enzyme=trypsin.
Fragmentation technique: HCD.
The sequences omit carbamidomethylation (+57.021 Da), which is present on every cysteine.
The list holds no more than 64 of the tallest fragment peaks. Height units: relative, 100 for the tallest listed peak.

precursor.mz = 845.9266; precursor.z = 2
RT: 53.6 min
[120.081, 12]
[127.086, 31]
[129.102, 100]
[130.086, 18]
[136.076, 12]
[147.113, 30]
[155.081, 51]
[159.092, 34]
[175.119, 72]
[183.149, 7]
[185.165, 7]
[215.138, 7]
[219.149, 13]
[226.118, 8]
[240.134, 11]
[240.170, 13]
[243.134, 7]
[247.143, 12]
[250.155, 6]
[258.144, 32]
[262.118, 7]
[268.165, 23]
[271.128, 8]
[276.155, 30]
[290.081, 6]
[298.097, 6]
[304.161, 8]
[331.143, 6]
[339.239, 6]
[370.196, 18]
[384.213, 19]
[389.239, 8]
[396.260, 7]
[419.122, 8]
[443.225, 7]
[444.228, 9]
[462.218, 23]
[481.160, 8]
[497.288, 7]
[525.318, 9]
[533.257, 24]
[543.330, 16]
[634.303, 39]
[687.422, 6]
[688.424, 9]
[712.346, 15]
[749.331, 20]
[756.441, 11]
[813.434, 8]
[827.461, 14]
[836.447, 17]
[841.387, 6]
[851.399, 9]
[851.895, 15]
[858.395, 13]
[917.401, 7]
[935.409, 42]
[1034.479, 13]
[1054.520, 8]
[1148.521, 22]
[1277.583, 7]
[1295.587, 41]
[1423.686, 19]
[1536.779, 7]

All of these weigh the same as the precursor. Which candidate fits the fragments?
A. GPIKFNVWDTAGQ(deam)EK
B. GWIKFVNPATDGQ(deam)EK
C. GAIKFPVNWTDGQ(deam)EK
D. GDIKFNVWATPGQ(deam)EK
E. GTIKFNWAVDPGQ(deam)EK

A = GPIKFNVWDTAGQ(deam)EK. b and y ions that find a matching peak: 18 for A, 4 for B, 4 for C, 3 for D and 3 for E.

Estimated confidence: 0.99
Fragment matches:
147.11  y1
276.16  y2
462.22  y4
533.26  y5
634.30  y6
749.33  y7
935.41  y8
1034.48  y9
1148.52  y10
1295.59  y11
1423.69  y12
712.35  y12++
1536.78  y13
155.08  b2
268.17  b3
396.26  b4
543.33  b5
756.44  b7
129.10  y1-H2O
130.09  y1-NH3
258.14  y2-H2O
917.40  y8-H2O
1277.58  y11-H2O
250.16  b3-H2O
525.32  b5-H2O
127.09  a2
240.17  a3
262.12  int FN
339.24  int PIK
120.08  imm(F)
159.09  imm(W)